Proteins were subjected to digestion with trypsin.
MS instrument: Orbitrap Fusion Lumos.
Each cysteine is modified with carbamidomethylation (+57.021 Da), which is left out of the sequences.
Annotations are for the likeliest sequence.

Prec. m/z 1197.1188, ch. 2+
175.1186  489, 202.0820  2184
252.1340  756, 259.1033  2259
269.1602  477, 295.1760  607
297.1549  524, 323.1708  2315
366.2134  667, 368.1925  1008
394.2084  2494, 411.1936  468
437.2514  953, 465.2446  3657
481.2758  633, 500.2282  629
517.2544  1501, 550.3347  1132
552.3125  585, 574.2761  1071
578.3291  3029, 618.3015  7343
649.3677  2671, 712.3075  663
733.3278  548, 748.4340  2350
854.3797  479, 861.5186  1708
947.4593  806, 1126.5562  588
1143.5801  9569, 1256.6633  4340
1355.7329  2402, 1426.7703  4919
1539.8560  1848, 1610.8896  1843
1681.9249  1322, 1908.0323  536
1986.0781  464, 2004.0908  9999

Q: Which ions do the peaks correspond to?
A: y20+ (2004.0908); y10+ (1143.5801); y5+ (618.3015); y13+ (1426.7703); y11+ (1256.6633); internal PPGAAA (465.2446); internal PPGAA (394.2084); y12+ (1355.7329); internal PPGA (323.1708); b3+ (259.1033); b2+ (202.0820); y14+ (1539.8560); y15+ (1610.8896); y4+ (517.2544); y16+ (1681.9249); internal PGAAA (368.1925); y8+ (947.4593); internal PPG (252.1340); b8+ (712.3075); internal PGAAAI (481.2758); y4-NH3+ (500.2282); y10-NH3+ (1126.5562); y6+ (733.3278); internal PGAA (297.1549); y1+ (175.1186); b10+ (854.3797); y20-H2O+ (1986.0781)

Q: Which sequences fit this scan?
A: NSGMPPGAAAIAVLPVTLDTPMNR, near certain